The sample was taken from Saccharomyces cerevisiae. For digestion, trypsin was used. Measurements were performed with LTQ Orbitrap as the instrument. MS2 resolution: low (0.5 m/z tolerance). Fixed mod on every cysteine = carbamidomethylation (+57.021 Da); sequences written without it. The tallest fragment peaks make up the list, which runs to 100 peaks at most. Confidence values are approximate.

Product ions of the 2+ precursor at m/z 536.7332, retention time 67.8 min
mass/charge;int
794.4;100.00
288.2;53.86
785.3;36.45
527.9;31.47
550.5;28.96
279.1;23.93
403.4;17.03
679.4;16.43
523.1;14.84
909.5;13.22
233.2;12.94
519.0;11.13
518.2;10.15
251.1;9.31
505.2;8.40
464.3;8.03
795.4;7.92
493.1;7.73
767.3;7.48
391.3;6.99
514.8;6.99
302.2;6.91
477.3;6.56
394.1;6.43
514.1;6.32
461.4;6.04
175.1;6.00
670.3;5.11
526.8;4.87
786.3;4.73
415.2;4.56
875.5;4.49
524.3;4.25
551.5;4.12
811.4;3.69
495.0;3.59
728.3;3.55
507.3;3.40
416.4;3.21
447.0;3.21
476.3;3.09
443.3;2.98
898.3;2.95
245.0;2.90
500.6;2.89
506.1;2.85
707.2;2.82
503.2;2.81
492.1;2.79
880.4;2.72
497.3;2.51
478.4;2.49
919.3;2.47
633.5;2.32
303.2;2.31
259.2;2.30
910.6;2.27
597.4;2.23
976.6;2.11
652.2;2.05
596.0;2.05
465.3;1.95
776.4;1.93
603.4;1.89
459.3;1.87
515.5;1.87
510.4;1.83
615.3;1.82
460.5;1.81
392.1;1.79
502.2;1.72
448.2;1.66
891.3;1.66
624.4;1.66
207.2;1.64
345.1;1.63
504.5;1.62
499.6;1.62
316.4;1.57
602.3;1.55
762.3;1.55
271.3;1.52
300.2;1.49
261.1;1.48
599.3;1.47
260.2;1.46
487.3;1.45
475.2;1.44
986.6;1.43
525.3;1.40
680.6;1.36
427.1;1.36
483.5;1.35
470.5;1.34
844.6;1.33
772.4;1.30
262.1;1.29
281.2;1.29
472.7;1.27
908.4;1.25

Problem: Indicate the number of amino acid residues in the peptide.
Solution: Number of residues: 8.

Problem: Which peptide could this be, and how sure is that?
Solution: YDDEFDIR
Estimated probability: 99%

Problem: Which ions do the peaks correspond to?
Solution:
y(1)	175.1
y(2)	288.2
y(3)	403.4
y(4)	550.5
y(5)	679.4
y(6)	794.4
y(7)	909.5
b(2)	279.1
b(3)	394.1
b(4)	523.1
b(5)	670.3
b(6)	785.3
b(7)	898.3
b(4)-18	505.2
b(5)-18	652.2
b(6)-18	767.3
b(7)-18	880.4
a(2)	251.1
precursor-18(2+)	527.9
b(4)-18 isotope	506.1
b(4) isotope	524.3
y(4) isotope	551.5
y(5) isotope	680.6
b(6) isotope	786.3
y(6) isotope	795.4
y(7) isotope	910.6

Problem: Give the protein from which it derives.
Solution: AP-3 complex subunit beta (APL6, P46682), residues 601 to 608.

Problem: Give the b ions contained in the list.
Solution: b2, b3, b4, b5, b6 and b7.

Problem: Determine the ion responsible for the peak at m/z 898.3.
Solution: Ion b(7) is the peak at m/z 898.3: the first 7 residues (YDDEFDI), charge 1+.

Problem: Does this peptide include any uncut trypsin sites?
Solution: There are none.